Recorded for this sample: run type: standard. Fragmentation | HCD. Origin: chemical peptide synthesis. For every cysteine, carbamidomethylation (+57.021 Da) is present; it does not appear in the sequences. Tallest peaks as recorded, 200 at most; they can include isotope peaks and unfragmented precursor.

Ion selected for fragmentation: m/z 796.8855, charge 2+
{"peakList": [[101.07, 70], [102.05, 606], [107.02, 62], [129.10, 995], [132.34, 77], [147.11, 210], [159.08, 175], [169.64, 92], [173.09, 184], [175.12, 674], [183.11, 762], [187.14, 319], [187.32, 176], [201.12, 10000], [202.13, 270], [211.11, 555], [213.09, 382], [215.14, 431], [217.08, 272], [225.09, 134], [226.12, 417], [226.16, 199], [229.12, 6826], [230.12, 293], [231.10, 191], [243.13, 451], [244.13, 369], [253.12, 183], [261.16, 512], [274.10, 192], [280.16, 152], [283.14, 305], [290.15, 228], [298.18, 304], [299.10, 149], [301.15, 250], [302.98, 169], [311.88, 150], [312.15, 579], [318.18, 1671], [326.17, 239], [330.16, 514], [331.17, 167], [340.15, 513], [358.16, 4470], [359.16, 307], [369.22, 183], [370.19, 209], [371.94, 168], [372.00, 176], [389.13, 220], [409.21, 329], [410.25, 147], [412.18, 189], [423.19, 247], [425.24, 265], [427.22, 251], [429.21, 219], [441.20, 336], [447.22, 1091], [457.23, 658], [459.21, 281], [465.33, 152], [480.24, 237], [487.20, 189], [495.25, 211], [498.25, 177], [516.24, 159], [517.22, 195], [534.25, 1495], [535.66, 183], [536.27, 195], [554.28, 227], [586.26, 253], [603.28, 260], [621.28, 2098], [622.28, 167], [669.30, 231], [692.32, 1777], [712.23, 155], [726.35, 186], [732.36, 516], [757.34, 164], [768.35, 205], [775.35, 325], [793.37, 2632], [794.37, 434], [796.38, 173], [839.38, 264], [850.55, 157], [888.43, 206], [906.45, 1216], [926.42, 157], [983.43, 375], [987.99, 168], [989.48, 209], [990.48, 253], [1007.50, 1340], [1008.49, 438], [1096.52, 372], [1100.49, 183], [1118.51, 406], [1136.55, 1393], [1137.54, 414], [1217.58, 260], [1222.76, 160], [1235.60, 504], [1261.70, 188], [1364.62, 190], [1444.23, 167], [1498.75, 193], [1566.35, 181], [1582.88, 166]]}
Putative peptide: DLEVETLTASSEGNK (99%)
Modified residues: none; Cleavages seen: 13 of 14; Order not shown by the fragments: D1-L2
Ion assignments: 147.11: y1, 261.16: y2, 318.18: y3, 447.22: y4, 534.25: y5, 621.28: y6, 692.32: y7, 793.37: y8, 906.45: y9, 1007.50: y10, 1136.55: y11, 1235.60: y12, 229.12: b2, 358.16: b3, 457.23: b4, 129.10: y1-H2O, 244.13: y2-NH3, 301.15: y3-NH3, 429.21: y4-H2O, 516.24: y5-H2O, 517.22: y5-NH3, 603.28: y6-H2O, 775.35: y8-H2O, 989.48: y10-H2O, 990.48: y10-NH3, 495.25: y10-H2O(2+), 211.11: b2-H2O, 340.15: b3-H2O, 201.12: a2, 330.16: a3, 159.08: int. AS, 173.09: int. TA, 187.14: int. TL-CO, 213.09: int. ET-H2O, 215.14: int. TL, 217.08: int. SE, 231.10: int. ET, 243.13: int. LE, 274.10: int. SEG, 459.21: int. EVET, 102.05: imm(E), 202.13: a2 iso1, 230.12: b2 iso1, 331.17: a3 iso1, 359.16: b3 iso1, 794.37: y8 iso1, 1137.54: y11 iso1